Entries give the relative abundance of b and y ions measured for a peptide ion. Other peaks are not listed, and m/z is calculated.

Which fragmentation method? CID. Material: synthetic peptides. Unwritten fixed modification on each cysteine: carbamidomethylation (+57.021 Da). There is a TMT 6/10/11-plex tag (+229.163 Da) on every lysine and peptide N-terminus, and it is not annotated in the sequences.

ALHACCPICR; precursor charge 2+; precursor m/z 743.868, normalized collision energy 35
mz=301.207 int=52 b1
mz=335.150 int=6 y2
mz=391.713 int=5 b5++
mz=414.291 int=62 b2
mz=433.177 int=1 y6++
mz=448.234 int=1 y3
mz=468.696 int=1 y7++
mz=471.728 int=14 b6++
mz=520.254 int=4 b7++
mz=537.226 int=11 y8++
mz=545.286 int=31 y4
mz=551.350 int=53 b3
mz=576.796 int=17 b8++
mz=593.768 int=16 y9++
mz=622.387 int=37 b4
mz=656.812 int=16 b9++
mz=705.317 int=23 y5
mz=782.418 int=19 b5
mz=865.348 int=51 y6
mz=936.385 int=100 y7
mz=942.449 int=28 b6
mz=1039.501 int=2 b7
mz=1073.444 int=96 y8
mz=1152.586 int=20 b8
mz=1186.528 int=46 y9
mz=1312.616 int=13 b9

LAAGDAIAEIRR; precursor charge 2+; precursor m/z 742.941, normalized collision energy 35
mz=343.254 int=11 b1
mz=414.291 int=11 b2
mz=444.304 int=11 y3
mz=485.328 int=7 b3
mz=542.350 int=4 b4
mz=571.817 int=2 y11++
mz=573.347 int=2 y4
mz=644.384 int=4 y5
mz=655.885 int=21 b11++
mz=657.377 int=100 b5
mz=728.414 int=8 b6
mz=757.468 int=1 y6
mz=828.505 int=64 y7
mz=841.498 int=9 b7
mz=912.535 int=6 b8
mz=943.532 int=2 y8
mz=1000.553 int=3 y9
mz=1041.578 int=27 b9
mz=1071.591 int=3 y10
mz=1142.628 int=5 y11
mz=1154.662 int=7 b10
mz=1310.763 int=49 b11

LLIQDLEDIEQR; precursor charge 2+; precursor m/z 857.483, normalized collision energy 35
mz=303.178 int=15 y2
mz=343.254 int=34 b1
mz=432.220 int=5 y3
mz=456.338 int=48 b2
mz=545.304 int=94 y4
mz=569.422 int=37 b3
mz=660.331 int=26 y5
mz=697.481 int=22 b4
mz=789.374 int=12 y6
mz=812.508 int=100 b5
mz=902.458 int=87 y7
mz=925.592 int=13 b6
mz=1017.485 int=22 y8
mz=1054.635 int=25 b7
mz=1145.543 int=26 y9
mz=1169.661 int=95 b8
mz=1258.627 int=37 y10
mz=1282.746 int=14 b9
mz=1371.711 int=37 y11
mz=1411.788 int=22 b10
mz=1539.847 int=10 b11

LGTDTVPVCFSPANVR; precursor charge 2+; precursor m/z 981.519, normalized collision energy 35
mz=343.254 int=4 b1
mz=388.230 int=1 y3
mz=400.276 int=3 b2
mz=459.267 int=1 y4
mz=501.323 int=6 b3
mz=556.320 int=7 y5
mz=573.790 int=1 y10++
mz=616.350 int=66 b4
mz=643.352 int=8 y6
mz=673.848 int=6 y12++
mz=717.398 int=35 b5
mz=790.421 int=6 y7
mz=810.396 int=1 y15++
mz=816.466 int=49 b6
mz=913.519 int=7 b7
mz=950.451 int=15 y8
mz=1012.588 int=7 b8
mz=1049.520 int=3 y9
mz=1146.572 int=100 y10
mz=1172.618 int=4 b9
mz=1245.641 int=9 y11
mz=1319.687 int=3 b10
mz=1346.688 int=63 y12
mz=1406.719 int=7 b11
mz=1461.715 int=6 y13
mz=1562.763 int=2 y14
mz=1619.785 int=11 y15
mz=1688.852 int=2 b14
mz=1787.920 int=4 b15